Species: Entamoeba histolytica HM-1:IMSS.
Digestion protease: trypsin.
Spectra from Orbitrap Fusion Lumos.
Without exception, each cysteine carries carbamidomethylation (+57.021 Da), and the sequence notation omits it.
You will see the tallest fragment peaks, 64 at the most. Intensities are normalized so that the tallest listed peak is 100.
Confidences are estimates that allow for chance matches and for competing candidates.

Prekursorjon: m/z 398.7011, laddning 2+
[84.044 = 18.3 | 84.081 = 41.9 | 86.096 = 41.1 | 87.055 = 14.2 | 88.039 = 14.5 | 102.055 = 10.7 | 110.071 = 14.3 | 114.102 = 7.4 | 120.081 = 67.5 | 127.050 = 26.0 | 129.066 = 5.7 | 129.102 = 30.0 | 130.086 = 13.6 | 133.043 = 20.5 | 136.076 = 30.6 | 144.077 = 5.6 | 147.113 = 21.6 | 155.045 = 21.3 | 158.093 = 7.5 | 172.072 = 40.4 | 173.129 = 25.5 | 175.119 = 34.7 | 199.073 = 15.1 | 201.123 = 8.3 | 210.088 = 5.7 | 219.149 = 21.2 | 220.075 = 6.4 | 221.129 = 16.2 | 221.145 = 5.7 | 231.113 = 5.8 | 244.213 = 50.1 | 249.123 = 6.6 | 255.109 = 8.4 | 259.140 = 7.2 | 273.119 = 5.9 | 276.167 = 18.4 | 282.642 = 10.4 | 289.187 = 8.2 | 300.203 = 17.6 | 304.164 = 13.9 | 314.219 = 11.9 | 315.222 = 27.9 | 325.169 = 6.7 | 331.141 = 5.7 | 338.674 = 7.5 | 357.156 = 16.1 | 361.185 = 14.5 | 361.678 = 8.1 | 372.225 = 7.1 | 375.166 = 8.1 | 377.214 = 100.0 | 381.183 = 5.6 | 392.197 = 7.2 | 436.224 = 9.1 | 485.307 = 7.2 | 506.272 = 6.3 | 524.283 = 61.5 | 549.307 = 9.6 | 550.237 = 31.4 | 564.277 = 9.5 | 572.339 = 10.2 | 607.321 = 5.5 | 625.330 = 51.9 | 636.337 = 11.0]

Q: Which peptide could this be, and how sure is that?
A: GNTFTTR (prob. 0.99)

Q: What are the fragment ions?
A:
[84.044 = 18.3 [unknown] | 84.081 = 41.9 [unknown] | 86.096 = 41.1 [unknown] | 87.055 = 14.2 [imm. N] | 88.039 = 14.5 [unknown] | 102.055 = 10.7 [unknown] | 110.071 = 14.3 [unknown] | 114.102 = 7.4 [unknown] | 120.081 = 67.5 [imm. F] | 127.050 = 26.0 [unknown] | 129.066 = 5.7 [unknown] | 129.102 = 30.0 [unknown] | 130.086 = 13.6 [unknown] | 133.043 = 20.5 [unknown] | 136.076 = 30.6 [unknown] | 144.077 = 5.6 [a2] | 147.113 = 21.6 [unknown] | 155.045 = 21.3 [b2-NH3] | 158.093 = 7.5 [y1-NH3] | 172.072 = 40.4 [b2] | 173.129 = 25.5 [unknown] | 175.119 = 34.7 [y1] | 199.073 = 15.1 [unknown] | 201.123 = 8.3 [unknown] | 210.088 = 5.7 [unknown] | 219.149 = 21.2 [unknown] | 220.075 = 6.4 [unknown] | 221.129 = 16.2 [int TF-CO] | 221.145 = 5.7 [unknown] | 231.113 = 5.8 [int TF-H2O] | 244.213 = 50.1 [unknown] | 249.123 = 6.6 [int TF] | 255.109 = 8.4 [b3-H2O] | 259.140 = 7.2 [y2-NH3] | 273.119 = 5.9 [b3] | 276.167 = 18.4 [y2] | 282.642 = 10.4 [unknown] | 289.187 = 8.2 [unknown] | 300.203 = 17.6 [unknown] | 304.164 = 13.9 [y5-H2O(2+)] | 314.219 = 11.9 [unknown] | 315.222 = 27.9 [unknown] | 325.169 = 6.7 [unknown] | 331.141 = 5.7 [unknown] | 338.674 = 7.5 [unknown] | 357.156 = 16.1 [unknown] | 361.185 = 14.5 [y6-H2O(2+)] | 361.678 = 8.1 [y6-NH3(2+)] | 372.225 = 7.1 [unknown] | 375.166 = 8.1 [unknown] | 377.214 = 100.0 [y3] | 381.183 = 5.6 [unknown] | 392.197 = 7.2 [unknown] | 436.224 = 9.1 [unknown] | 485.307 = 7.2 [unknown] | 506.272 = 6.3 [y4-H2O] | 524.283 = 61.5 [y4] | 549.307 = 9.6 [unknown] | 550.237 = 31.4 [unknown] | 564.277 = 9.5 [unknown] | 572.339 = 10.2 [unknown] | 607.321 = 5.5 [y5-H2O] | 625.330 = 51.9 [y5] | 636.337 = 11.0 [unknown]]
Likely also present: CSIM[Oxidation]AAK [z=2] - 147.113 [y1]; 289.187 [y3]; 436.224 [y4]; 549.307 [y5]; 636.337 [y6]